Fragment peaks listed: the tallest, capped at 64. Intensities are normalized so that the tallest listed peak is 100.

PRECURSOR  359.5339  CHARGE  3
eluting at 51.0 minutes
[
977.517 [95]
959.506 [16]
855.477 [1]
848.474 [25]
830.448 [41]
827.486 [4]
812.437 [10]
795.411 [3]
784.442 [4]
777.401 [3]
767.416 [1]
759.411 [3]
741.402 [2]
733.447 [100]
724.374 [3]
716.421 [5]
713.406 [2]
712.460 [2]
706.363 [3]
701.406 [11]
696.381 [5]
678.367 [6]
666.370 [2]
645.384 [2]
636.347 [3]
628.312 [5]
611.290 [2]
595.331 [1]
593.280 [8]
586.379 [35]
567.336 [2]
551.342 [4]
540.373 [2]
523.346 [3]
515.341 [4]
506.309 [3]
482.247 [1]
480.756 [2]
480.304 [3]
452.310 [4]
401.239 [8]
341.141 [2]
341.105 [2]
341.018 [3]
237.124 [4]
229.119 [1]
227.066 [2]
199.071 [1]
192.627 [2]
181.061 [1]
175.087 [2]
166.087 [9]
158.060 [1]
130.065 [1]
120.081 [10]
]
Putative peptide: VEDARRIAF, probability 0.99
Formula: C47H77N15O14; Calculated monoisotopic mass: 1075.5774 Da; Precursor mass error: +2.3 ppm; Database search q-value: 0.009; From protein: Structural maintenance of chromosomes protein 1A (SMC1A, Q14683); Protein positions: 622-630; Organism: Homo sapiens; Neutral mass: 1075.580 Da
Identified fragments:
y6	733.45
y8	977.52
y7	848.47
y8-H2O	959.51
F immonium	120.08
y1	166.09
y6-NH3	716.42
y2	237.12
y4	506.31
y5-NH3	645.38
b2	229.12

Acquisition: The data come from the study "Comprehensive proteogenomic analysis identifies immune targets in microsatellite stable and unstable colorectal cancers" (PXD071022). Source species: Homo sapiens. The sample: material: primary tumor tissue (large intestine); clinical group: colorectal adenocarcinoma; extract: HLA class I peptides (W6/32 immunoprecipitation). No enzymatic digestion preceded the measurement of these peptides. Spectrometer: Orbitrap Ascend.